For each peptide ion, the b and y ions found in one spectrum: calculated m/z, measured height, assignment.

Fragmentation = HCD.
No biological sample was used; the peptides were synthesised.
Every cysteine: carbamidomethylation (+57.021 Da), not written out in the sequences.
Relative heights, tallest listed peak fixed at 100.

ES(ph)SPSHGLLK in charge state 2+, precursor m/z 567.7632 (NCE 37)
147.113 100 y1
260.197 36 y2
284.184 6 y5 2+
297.048 2 b2
327.700 3 y6 2+
373.281 9 y3
376.227 64 y7 2+
419.743 3 y8 2+
430.302 47 y4
567.361 35 y5
654.393 43 y6
751.446 61 y7
838.478 5 y8

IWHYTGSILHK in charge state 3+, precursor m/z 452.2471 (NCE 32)
147.113 100 y1
199.132 6 y3 2+
255.674 6 y4 2+
284.172 96 y2
299.190 6 y5 2+
300.171 6 b2
378.224 9 y7 2+
397.256 55 y3
437.230 52 b3
510.340 13 y4
528.285 72 y9 2+
597.372 15 y5
600.293 9 b4
621.325 25 y10 2+
654.393 39 y6
755.441 54 y7
758.362 8 b6
845.394 18 b7
918.504 73 y8
958.478 18 b8

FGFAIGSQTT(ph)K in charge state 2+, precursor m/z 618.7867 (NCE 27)
147.113 6 y1
205.097 12 b2
352.166 42 b3
407.689 5 y7 2+
423.203 38 b4
429.174 2 y3
443.208 1 y8 2+
516.742 4 y9 2+
536.287 10 b5
545.252 1 y10 2+
557.233 2 y4
593.308 1 b6
644.265 12 y5
701.287 100 y6
808.399 1 b8
814.371 52 y7
885.408 39 y8
1032.476 8 y9
1089.498 10 y10

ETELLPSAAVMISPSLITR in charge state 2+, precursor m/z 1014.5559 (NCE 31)
175.119 4 y1
231.098 9 b2
276.167 2 y2
360.140 32 b3
473.224 22 b4
586.308 6 b5
686.420 13 y6
721.905 2 y14 2+
773.452 23 y7
778.447 2 y15 2+
886.536 13 y8
1017.576 25 y9
1116.645 15 y10
1187.682 12 y11
1258.719 5 y12
1345.751 6 y13
1442.804 100 y14
1555.888 5 y15

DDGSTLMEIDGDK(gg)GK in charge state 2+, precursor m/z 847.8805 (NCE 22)
147.113 3 y1
204.134 10 y2
231.061 3 b2
288.083 6 b3
375.115 9 b4
446.272 15 y3
476.162 8 b5
553.761 3 y9 2+
589.246 32 b6
610.303 2 y10 2+
618.321 33 y5
660.827 12 y11 2+
704.343 7 y12 2+
720.287 23 b7
732.854 25 y13 2+
733.348 69 y6
790.367 11 y14 2+
846.432 52 y7
849.329 25 b8
962.414 14 b9
975.474 83 y8
1077.440 10 b10
1106.515 100 y9
1219.599 36 y10
1249.489 4 b12
1320.646 17 y11
1407.678 1 y12
1491.627 5 b13
1548.648 2 b14

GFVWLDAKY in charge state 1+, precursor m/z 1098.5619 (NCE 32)
205.097 54 b2
304.166 100 b3
310.176 32 y2
381.213 25 y3
490.245 61 b4
496.240 24 y4
603.329 17 b5
609.324 18 y5
718.356 8 b6
789.393 8 b7
795.404 15 y6
894.472 3 y7

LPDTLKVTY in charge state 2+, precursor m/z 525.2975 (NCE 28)
182.081 8 y1
211.144 5 b2
283.129 9 y2
326.171 2 b3
427.219 3 b4
434.761 4 b8 2+
468.755 100 y8 2+
510.292 3 y4
540.303 1 b5
623.376 3 y5
668.398 2 b6
724.424 6 y6
767.466 5 b7
839.451 16 y7
868.514 4 b8
936.504 12 y8

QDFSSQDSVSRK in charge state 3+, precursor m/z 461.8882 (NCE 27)
147.113 3 y1
195.627 1 y3 2+
244.093 8 b2
245.161 3 y4 2+
288.677 14 y5 2+
303.214 2 y2
346.190 8 y6 2+
390.246 26 y3
391.161 3 b3
410.220 11 y7 2+
453.736 58 y8 2+
478.193 2 b4
489.314 17 y4
497.252 100 y9 2+
565.225 4 b5
570.786 39 y10 2+
576.346 29 y5
619.276 3 b11 2+
628.299 15 y11 2+
691.373 34 y6
819.432 4 y7
906.464 3 y8
993.496 2 y9

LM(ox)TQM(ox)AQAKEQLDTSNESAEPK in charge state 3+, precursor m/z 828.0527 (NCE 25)
244.166 41 y2
261.127 41 b2
362.174 11 b3
373.208 4 y3
490.233 7 b4
531.277 7 y5
582.773 7 b10 2+
637.268 7 b5
646.802 22 b11 2+
660.320 7 y6
703.344 15 b12 2+
708.305 4 b6
760.858 15 b13 2+
774.363 11 y7
788.378 19 y14 2+
811.382 7 b14 2+
823.897 22 y15 2+
836.364 7 b7
861.395 22 y8
887.926 11 y16 2+
907.401 7 b8
923.445 22 y17 2+
962.443 26 y9
996.963 22 y18 2+
1060.992 15 y19 2+
1077.469 48 y10
1111.516 100 y20 2+
1119.996 11 b20 2+
1190.554 22 y11
1318.612 7 y12
1447.655 4 y13

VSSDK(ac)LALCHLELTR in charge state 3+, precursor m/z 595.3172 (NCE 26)
175.119 2 y1
187.108 18 b2
384.722 2 y6 2+
389.167 2 b4
389.251 2 y3
464.737 7 y7 2+
518.293 8 y4
521.279 18 y8 2+
556.798 42 y9 2+
613.340 33 y10 2+
631.377 9 y5
698.392 22 y11 2+
755.906 25 y12 2+
768.436 8 y6
799.422 100 y13 2+
842.938 91 y14 2+
928.467 12 y7
1041.551 8 y8
1112.588 10 y9
1225.672 2 y10

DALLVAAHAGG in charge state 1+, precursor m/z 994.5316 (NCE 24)
300.155 5 b3
341.157 50 y4
412.194 25 y5
413.239 8 b4
483.231 32 y6
512.308 9 b5
582.299 10 y7
583.345 15 b6
654.382 21 b7
695.383 4 y8
791.441 61 b8
808.468 4 y9
862.478 100 b9
879.505 9 y10
919.500 21 b10